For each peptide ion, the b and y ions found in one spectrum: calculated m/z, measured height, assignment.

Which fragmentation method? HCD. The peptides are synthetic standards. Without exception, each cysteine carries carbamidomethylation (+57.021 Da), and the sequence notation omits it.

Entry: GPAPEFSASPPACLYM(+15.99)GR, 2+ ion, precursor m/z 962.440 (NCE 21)
226.1186	3	b3
232.1404	2	y2
379.1758	2	y3
452.2140	4	b5
542.2391	2	y4
599.2824	8	b6
686.3144	4	b7
757.3515	13	b8
815.3539	3	y6
844.3835	29	b9
849.8843	100	y15++
885.4029	8	y16++
941.4363	2	b10
983.4437	3	y8
1080.4965	72	y9
1109.5262	2	b12
1167.5286	22	y10
1238.5657	10	y11
1325.5977	15	y12
1472.6661	5	y13
1698.7615	2	y15
1769.7986	2	y16

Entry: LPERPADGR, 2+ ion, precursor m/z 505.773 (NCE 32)
175.1190	5	y1
211.1441	1	b2
232.1404	100	y2
336.1828	7	y6++
400.7041	2	y7++
449.2305	5	y8++
496.2878	6	b4
515.2573	9	y5
779.4046	75	b7
836.4261	3	b8

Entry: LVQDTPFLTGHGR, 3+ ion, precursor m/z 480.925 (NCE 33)
175.1190	15	y1
185.1033	5	y3++
213.1598	35	b2
213.6140	5	y4++
232.1404	17	y2
264.1379	11	y5++
320.6799	5	y6++
341.2183	5	b3
369.1993	12	y3
394.2141	8	y7++
426.2208	52	y4
442.7405	61	y8++
493.2643	15	y9++
527.2685	100	y5
550.7778	6	y10++
614.8071	5	y11++
640.3525	57	y6
654.3457	2	b6
664.3413	4	y12++
787.4210	29	y7
801.4141	3	b7
884.4737	79	y8
985.5214	14	y9
1100.5483	8	y10

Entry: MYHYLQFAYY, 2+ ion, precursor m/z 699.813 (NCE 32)
182.0812	66	y1
345.1445	100	y2
416.1816	2	y3
418.6916	8	b6++
432.1700	72	b3
527.7444	2	b8++
595.2333	55	b4
708.3174	50	b5
836.3760	75	b6
983.4444	58	b7
1054.4814	63	b8
1217.5448	6	b9

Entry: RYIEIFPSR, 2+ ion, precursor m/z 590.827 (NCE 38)
175.1190	100	y1
262.1510	4	y2
281.6528	1	b4++
320.1717	8	b2
338.1949	1	b5++
359.2037	29	y3
433.2558	8	b3
506.2722	21	y4
562.2984	75	b4
619.3562	35	y5
675.3824	44	b5
748.3988	24	y6
822.4509	37	b6
861.4828	25	y7
919.5036	1	b7
1006.5356	8	b8
1024.5463	29	y8